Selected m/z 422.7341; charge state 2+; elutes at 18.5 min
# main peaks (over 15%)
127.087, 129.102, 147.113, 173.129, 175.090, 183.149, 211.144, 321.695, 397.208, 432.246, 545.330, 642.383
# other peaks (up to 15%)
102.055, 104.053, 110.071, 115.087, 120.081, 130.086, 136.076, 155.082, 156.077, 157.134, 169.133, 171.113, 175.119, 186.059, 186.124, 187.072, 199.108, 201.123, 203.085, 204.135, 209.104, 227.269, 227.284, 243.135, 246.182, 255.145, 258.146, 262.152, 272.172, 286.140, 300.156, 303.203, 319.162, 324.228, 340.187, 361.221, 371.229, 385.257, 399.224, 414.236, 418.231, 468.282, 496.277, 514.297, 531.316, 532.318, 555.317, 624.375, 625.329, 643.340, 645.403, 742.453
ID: AMPLEGVK (confident)
Formula: C37H65N9O11S
Precursor error: +1.4 ppm
Share of listed intensity explained: 58%
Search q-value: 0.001
Order not shown by the fragments: A1-M2
Identified fragments:
- 147.113: y1 +K
- 246.182: y2 +V
- 303.203: y3 +G
- 432.246: y4 +E
- 545.330: y5 +L
- 642.383: y6 +P
- 321.695: y6^2
- 203.085: b2 +AM
- 129.102: y1-H2O
- 130.086: y1-NH3
- 414.236: y4-H2O
- 624.375: y6-H2O
- 175.090: a2
- 183.149: internal PL-CO
- 187.072: internal EG
- 211.144: internal PL
- 243.135: internal LE
- 286.140: internal EGV
- 300.156: internal LEG
- 340.187: internal PLE
- 397.208: internal PLEG
- 399.224: internal LEGV
- 496.277: internal PLEGV
- 102.055: Imm-E
- 104.053: Imm-M

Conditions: The protease here was trypsin. Precursors were fragmented using HCD.